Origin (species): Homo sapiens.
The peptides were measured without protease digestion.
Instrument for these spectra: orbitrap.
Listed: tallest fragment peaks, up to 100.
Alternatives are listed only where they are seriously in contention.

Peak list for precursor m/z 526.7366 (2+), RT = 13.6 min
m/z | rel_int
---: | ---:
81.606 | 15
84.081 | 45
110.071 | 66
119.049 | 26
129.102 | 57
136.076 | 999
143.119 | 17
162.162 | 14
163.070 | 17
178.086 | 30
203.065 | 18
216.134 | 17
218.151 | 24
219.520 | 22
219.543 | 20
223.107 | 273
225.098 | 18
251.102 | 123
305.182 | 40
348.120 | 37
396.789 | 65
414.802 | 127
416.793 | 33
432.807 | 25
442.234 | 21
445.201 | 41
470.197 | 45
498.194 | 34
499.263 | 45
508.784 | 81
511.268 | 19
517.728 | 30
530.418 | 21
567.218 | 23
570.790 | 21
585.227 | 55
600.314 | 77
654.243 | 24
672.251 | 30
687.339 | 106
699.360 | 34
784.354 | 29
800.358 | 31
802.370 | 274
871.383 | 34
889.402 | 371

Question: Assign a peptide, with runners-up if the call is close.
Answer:
1. YSDSTGHSKA (99%)

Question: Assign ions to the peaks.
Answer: immonium K-NH3 = 84.081; immonium H = 110.071; immonium Y = 136.076; internal SD = 203.065; internal SK = 216.134; y2 = 218.151; a2 = 223.107; internal HS = 225.098; b2 = 251.102; y3 = 305.182; b3-H2O = 348.120; y9²⁺ = 445.201; y5 = 499.263; precursor-H2O²⁺ = 517.728; y6 = 600.314; y7 = 687.339; y8-H2O = 784.354; y8 = 802.370; y9-H2O = 871.383; y9 = 889.402

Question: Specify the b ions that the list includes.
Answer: b2.

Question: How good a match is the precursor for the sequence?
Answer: Theoretical m/z 526.7358; mass error +1.5 ppm.

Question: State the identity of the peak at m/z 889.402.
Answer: Peak at m/z 889.402, assigned y9: the last 9 residues (SDSTGHSKA), charge 1+.

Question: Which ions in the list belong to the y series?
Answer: y2, y3, y5, y6, y7, y8 and y9.